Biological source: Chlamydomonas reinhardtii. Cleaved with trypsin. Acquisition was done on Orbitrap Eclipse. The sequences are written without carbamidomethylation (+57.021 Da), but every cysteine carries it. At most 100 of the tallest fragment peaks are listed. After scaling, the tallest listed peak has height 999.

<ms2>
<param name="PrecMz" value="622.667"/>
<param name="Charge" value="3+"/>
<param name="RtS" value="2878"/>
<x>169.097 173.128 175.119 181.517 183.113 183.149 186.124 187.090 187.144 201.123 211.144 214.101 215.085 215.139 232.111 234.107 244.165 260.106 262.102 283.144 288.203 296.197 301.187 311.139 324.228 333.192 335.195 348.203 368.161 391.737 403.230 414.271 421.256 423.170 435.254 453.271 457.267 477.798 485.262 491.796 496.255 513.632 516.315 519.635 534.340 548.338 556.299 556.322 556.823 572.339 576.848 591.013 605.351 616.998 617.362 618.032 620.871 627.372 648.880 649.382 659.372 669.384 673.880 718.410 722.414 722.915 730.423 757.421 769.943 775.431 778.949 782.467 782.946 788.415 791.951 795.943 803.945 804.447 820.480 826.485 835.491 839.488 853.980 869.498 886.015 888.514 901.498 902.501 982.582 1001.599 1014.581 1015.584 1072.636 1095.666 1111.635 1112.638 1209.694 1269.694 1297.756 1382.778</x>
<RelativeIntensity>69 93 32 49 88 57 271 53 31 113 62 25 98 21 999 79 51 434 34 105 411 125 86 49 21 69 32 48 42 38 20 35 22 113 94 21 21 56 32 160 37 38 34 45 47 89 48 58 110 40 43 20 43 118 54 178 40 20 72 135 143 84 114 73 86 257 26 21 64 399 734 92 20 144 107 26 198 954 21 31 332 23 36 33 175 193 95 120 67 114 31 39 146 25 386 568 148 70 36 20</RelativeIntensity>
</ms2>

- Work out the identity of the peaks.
  244.165 [y2 +PK] | 301.187 [y3 +G] | 414.271 [y4 +L] | 572.339 [y6 +GT] | 659.372 [y7 +S] | 788.415 [y8 +E] | 901.498 [y9 +L] | 1014.581 [y10 +L] | 1111.635 [y11 +P] | 556.322 [y11 2+] | 648.880 [y13 2+ +GK] | 722.414 [y14 2+ +F] | 803.945 [y15 2+ +Y] | 260.106 [b2 +CV] | 423.170 [b3 +Y] | 232.111 [a2] | 324.228 [internal PLL] | 333.192 [internal FGK] | 368.161 [internal YFG] | 453.271 [internal PLLE] | 496.255 [internal YFGK] | 1015.584 [y10 13C]

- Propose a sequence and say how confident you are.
  CVYFGKPLLESGTLGPK (99%)

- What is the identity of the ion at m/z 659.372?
  The ion at m/z 659.372 is y7, corresponding to the last 7 residues (SGTLGPK), charge 1+.

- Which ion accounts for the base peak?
  That's a2 at m/z 232.111, in other words the first 2 residues (CV), charge 1+, minus CO.